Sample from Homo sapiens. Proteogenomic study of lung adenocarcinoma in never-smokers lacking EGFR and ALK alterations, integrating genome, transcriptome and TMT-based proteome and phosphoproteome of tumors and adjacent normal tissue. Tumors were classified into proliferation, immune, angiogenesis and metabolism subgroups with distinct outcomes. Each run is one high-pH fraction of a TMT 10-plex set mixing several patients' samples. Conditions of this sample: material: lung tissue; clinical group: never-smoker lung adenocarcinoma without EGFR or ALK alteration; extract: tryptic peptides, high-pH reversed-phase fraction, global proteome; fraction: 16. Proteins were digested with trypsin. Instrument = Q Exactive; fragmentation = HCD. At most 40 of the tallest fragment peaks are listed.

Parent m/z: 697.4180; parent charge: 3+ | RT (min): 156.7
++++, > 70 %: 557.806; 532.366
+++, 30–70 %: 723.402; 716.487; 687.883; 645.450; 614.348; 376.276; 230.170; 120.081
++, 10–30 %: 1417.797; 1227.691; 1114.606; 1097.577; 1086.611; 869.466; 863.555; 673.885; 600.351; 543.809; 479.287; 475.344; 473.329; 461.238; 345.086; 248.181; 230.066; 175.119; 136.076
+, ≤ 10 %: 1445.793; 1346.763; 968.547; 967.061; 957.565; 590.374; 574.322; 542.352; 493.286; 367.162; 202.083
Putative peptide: (+229.16)-NLRESGVELFAIGVK(+229.16) (almost certain, 99%)
Modified residues: a TMT 6/10/11-plex tag on the N-terminus and a TMT 6/10/11-plex tag on K15
Formula: C89[13C]8H162N22[15N]2O26
Error: +1.0 ppm
Explained intensity: 74%
Protein's organism: Homo sapiens
Order not fixed by the main ion series: N1-V7
Fragment matches: y1 at 376.276; y2 at 475.344; y3 at 532.366; y4 at 645.450; y5 at 716.487; y6 at 863.555; b7^2 at 493.286; b8 at 1114.606; b8^2 at 557.806; b9 at 1227.691; b9^2 at 614.348; b10^2 at 687.883; b11 at 1445.793; b11^2 at 723.402; b6-NH3 at 869.466; b8-NH3 at 1097.577; a8 at 1086.611; a11 at 1417.797; internal ELFA at 461.238; immonium F at 120.081; whole tag at 230.170